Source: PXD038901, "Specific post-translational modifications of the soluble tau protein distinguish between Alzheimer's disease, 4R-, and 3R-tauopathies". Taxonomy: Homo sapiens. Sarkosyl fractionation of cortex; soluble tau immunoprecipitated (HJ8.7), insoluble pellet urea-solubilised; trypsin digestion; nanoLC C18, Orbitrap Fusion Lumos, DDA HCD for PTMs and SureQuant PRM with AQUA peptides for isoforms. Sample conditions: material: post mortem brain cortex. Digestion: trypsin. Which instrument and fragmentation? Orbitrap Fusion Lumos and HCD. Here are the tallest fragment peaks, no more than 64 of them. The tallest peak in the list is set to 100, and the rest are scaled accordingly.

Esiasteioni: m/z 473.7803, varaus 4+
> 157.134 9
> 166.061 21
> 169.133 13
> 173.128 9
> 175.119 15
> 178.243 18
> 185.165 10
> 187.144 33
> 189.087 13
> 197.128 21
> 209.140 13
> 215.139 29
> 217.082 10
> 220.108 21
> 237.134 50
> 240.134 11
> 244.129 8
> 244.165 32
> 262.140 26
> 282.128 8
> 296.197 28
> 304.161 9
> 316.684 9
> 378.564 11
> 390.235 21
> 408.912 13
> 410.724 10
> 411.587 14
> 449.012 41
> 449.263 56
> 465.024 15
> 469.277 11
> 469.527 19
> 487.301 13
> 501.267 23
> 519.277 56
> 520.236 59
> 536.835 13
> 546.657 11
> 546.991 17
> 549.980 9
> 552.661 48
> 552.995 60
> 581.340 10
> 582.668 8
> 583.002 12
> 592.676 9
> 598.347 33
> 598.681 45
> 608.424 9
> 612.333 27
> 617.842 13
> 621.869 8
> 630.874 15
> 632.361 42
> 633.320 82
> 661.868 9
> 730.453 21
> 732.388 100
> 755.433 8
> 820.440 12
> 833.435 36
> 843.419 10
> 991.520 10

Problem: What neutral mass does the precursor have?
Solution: 1891.092 Da; that is (m/z − 1.00728) times 4.

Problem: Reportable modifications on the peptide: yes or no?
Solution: No, there is none to report.

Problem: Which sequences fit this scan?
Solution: VHLRPLKLDSTLEKDK (99%)

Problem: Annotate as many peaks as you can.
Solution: y2 at 262.140; y3 at 390.235; y4 at 519.277; y5 at 632.361; y5^2 at 316.684; y7 at 820.440; y7^2 at 410.724; y14^3 at 552.661; y15^3 at 598.347; y15^4 at 449.012; b2 at 237.134; b9^2 at 536.835; b11^2 at 630.874; b15^3 at 582.668; y2-H2O at 244.129; y4-H2O at 501.267; b11-H2O^2 at 621.869; a2 at 209.140; p-H2O^4 at 469.277; p-NH3^4 at 469.527; y15^4 isotope at 449.263; y14^3 isotope at 552.995; b15^3 isotope at 583.002; y15^3 isotope at 598.681